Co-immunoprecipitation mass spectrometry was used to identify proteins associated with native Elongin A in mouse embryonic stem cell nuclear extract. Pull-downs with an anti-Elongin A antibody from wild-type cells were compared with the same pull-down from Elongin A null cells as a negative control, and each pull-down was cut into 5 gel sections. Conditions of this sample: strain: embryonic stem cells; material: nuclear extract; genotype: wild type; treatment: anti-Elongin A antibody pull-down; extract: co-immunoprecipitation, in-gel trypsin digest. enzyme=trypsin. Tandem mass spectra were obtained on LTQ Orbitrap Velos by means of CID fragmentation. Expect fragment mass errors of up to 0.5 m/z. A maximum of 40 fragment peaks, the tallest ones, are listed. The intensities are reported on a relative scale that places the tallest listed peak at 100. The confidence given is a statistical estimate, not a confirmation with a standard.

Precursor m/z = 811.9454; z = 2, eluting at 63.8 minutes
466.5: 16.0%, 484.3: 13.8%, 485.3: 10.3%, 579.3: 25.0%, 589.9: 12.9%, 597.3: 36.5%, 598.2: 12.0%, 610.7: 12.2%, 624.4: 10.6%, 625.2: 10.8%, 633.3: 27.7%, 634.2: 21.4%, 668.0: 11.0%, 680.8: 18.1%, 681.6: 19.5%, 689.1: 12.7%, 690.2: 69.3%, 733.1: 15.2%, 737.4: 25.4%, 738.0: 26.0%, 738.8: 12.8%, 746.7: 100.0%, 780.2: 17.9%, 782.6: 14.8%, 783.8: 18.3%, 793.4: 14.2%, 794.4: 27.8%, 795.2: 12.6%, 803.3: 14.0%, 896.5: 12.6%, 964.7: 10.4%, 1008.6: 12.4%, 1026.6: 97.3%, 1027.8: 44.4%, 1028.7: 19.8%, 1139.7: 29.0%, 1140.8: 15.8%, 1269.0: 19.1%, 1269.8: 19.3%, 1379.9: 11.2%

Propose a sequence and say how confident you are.
SPGLELPVM[+15.9949]SHTILL
Conf.: 98%

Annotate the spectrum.
b14++ (746.7), y9 (1026.6), b13++ (690.2), y9 iso1 (1027.8), b6 (597.3), y10 (1139.7), b6-H2O (579.3), y11 (1269.0), b5-H2O (466.5), y10 iso1 (1140.8), b8 (793.4), precursor-H2O++ (803.3), b5 (484.3), y9-H2O (1008.6), b6 iso1 (598.2)

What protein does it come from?
Enhancer of rudimentary homolog (Erh, G3UW85), residues 12 to 26.

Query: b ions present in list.
b5, b6, b8, b13 and b14.

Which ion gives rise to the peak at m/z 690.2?
You are looking at b13++ at m/z 690.2, which corresponds to the first 13 residues (SPGLELPVMSHTI), charge 2+.